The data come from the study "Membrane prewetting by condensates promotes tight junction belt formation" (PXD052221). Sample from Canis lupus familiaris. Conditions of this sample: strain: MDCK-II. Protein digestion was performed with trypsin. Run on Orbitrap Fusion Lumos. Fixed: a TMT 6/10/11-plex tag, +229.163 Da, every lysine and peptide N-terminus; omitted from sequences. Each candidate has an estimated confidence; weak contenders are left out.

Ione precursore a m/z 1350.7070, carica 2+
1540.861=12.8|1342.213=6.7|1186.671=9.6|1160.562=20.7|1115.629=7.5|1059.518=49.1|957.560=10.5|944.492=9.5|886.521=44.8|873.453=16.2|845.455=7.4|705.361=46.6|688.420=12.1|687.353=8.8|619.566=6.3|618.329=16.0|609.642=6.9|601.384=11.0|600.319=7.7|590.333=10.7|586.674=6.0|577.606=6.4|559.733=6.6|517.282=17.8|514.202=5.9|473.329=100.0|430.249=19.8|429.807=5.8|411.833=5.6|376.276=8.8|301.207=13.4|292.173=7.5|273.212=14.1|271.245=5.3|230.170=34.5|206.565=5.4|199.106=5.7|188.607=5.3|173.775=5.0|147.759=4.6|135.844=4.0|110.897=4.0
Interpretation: AESTSPAADTPASVAGTAPTSQPK
ID confidence: 99%
Mods: only the fixed ones
Elemental formula: C109[13C]8H192N28[15N]2O42
Peaks accounted for: 199.106: internal TP | 230.170: cleaved tag | 273.212: a1 | 301.207: b1 | 376.276: y1 | 430.249: b2 | 473.329: y2 | 517.282: b3 | 590.333: a4 | 600.319: b4-18 | 601.384: y3 | 618.329: b4 | 687.353: b5-18 | 688.420: y4 | 705.361: b5 | 845.455: a7 | 873.453: b7 | 886.521: y6 | 944.492: b8 | 957.560: y7 | 1059.518: b9 | 1115.629: y9 | 1160.562: b10 | 1186.671: y10 | 1342.213: p-17^2 | 1540.861: y14